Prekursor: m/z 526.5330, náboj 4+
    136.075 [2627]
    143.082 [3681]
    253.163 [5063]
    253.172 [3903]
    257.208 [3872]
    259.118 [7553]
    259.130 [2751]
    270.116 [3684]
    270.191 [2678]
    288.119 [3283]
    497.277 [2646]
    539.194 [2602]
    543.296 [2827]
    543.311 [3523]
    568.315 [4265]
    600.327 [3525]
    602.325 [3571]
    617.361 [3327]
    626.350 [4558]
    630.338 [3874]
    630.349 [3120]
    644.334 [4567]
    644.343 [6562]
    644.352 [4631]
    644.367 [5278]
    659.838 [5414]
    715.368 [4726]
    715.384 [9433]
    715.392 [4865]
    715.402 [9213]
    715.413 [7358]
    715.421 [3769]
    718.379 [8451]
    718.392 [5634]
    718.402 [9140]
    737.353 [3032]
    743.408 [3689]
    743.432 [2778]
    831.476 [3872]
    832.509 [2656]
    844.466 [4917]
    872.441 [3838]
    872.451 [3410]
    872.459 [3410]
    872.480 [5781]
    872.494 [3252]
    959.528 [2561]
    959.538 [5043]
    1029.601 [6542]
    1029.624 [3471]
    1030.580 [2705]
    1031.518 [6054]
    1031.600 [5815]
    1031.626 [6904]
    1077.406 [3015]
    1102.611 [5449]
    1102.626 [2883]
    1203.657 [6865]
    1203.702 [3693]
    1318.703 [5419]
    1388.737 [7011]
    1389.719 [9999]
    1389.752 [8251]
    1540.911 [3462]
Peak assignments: 617.361 [y4+]; 718.402 [y5+ +T]; 831.476 [y6+ +I]; 959.538 [y7+ +Q]; 1030.580 [y8+ +A]; 1388.737 [y12+]; 270.191 [b2+ +LR]; 543.311 [b4+ +SW]; 644.352 [b5+ +T]; 715.392 [b6+ +A]; 600.327 [y4-NH3+]; 253.163 [b2-NH3+]; 626.350 [b5-H2O+]; 1389.752 [y12+ 13C]
Best match: LRSWTAADTAAQITQRKW [99%]
Formula: C93H147N29O27 | Error: +0.4 ppm | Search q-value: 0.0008 | Order not fixed by the main ion series: L1-R2, S3-W4, A7-A10, Q15-W18

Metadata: Species sampled: Homo sapiens. Experimental condition: run type: fraction series; strain: IHW09052; material: HLA-homozygous B lymphoblastoid cells; medium: RPMI with 15% fetal bovine serum and sodium pyruvate; extract: HLA-DQ-bound peptides (SPVL3 antibody affinity eluate); fraction: RP-HPLC fraction 22. Digestion protocol: none (no protease). Source instrument: TripleTOF 5600.